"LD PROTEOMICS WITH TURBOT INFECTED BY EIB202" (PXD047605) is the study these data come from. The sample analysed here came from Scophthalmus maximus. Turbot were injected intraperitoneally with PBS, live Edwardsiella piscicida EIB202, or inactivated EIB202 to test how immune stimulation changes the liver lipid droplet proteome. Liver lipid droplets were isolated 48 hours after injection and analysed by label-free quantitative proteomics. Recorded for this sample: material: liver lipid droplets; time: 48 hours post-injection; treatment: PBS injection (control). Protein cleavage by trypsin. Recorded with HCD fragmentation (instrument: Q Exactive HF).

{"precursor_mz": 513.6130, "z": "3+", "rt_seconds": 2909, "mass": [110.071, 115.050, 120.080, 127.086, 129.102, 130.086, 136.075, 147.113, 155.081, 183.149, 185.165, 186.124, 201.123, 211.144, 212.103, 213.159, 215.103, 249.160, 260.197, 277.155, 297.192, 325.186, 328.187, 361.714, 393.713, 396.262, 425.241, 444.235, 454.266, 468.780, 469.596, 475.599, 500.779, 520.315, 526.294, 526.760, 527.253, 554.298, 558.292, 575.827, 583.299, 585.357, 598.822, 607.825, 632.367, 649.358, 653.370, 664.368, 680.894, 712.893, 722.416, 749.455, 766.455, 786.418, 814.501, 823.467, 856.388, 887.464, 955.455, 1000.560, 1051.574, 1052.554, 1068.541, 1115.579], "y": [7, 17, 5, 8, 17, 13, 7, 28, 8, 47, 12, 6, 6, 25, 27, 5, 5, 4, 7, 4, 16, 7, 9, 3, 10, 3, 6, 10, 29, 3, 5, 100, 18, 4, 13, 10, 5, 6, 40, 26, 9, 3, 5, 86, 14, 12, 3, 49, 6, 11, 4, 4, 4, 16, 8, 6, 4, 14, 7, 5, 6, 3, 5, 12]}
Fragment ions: 147.113 -> y1 +K, 260.197 -> y2 +L, 520.315 -> y4 +M(+15.99)L, 649.358 -> y5 +E, 786.418 -> y6 +H, 393.713 -> y6(2+), 887.464 -> y7 +T, 444.235 -> y7(2+), 500.779 -> y8(2+) +L, 1115.579 -> y9 +D, 558.292 -> y9(2+), 607.825 -> y10(2+) +V, 664.368 -> y11(2+) +L, 712.893 -> y12(2+) +P, 475.599 -> y12(3+), 115.050 -> b2 +GG, 212.103 -> b3 +P, 325.186 -> b4 +L, 129.102 -> y1-H2O, 130.086 -> y1-NH3, 585.357 -> y5-CH4SO, 722.416 -> y6-CH4SO, 361.714 -> y6-CH4SO(2+), 823.467 -> y7-CH4SO, 468.780 -> y8-CH4SO(2+), 1051.574 -> y9-CH4SO, 526.294 -> y9-CH4SO(2+), 575.827 -> y10-CH4SO(2+), 598.822 -> y10-H2O(2+), 632.367 -> y11-CH4SO(2+), 680.894 -> y12-CH4SO(2+), 297.192 -> a4, 127.086 -> internal GP-CO, 155.081 -> internal GP, 183.149 -> internal PL-CO, 185.165 -> internal LV-CO, 211.144 -> internal PL, 213.159 -> internal LV, 215.103 -> internal VD, 328.187 -> internal LVD, 425.241 -> internal PLVD, 110.071 -> imm(H)
Best candidate: GGPLVDLTHEM(+15.99)LLK
Confidence: very high, 99%
Chemical formula: C68H115N17O21S
Theoretical neutral mass: 1537.8174 Da
Backbone bonds with an ion: 11 of 13
Measured neutral mass: 1537.817 Da
Residues whose order the peaks leave open: M11-L12